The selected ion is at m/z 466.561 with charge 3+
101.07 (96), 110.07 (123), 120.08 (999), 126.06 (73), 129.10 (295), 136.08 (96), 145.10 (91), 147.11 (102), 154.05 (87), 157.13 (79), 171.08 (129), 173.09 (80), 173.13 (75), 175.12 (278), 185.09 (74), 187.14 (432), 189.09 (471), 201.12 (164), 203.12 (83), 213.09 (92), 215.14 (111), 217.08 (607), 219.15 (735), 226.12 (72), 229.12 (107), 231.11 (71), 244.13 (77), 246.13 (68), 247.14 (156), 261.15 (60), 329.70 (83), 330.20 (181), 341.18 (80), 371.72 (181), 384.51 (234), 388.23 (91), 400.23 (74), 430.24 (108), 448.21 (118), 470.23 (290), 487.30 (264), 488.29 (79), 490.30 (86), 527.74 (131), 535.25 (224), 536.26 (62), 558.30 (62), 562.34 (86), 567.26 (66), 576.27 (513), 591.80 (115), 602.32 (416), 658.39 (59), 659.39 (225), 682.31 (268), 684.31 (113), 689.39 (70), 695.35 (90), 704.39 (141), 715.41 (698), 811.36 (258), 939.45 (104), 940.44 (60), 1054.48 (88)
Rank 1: FVPDKEFSGTDR
Confidence in the match: confident
Next best: none found
Chemical formula: C62H92N16O21 | Calculated mass: 1396.6623 Da | Intensity explained: 39%
Labelled peaks: [(120.08, "imm(F)"), (175.12, "y1+"), (219.15, "a2+"), (247.14, "b2+"), (341.18, "int(PDK)"), (384.51, "y10+++"), (448.21, "y4+"), (470.23, "y8++"), (527.74, "y9++"), (535.25, "y5+"), (567.26, "y10-H2O++"), (576.27, "y10++"), (682.31, "y6+"), (811.36, "y7+"), (939.45, "y8+"), (1054.48, "y9+")]

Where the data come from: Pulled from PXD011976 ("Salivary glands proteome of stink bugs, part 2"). The specimen is from Nezara viridula. The sample: material: salivary glands; sex and stage: mature female; extract: soluble protein extract, trypsin digest. The protease here was trypsin. For these measurements the instrument was Q Exactive Plus.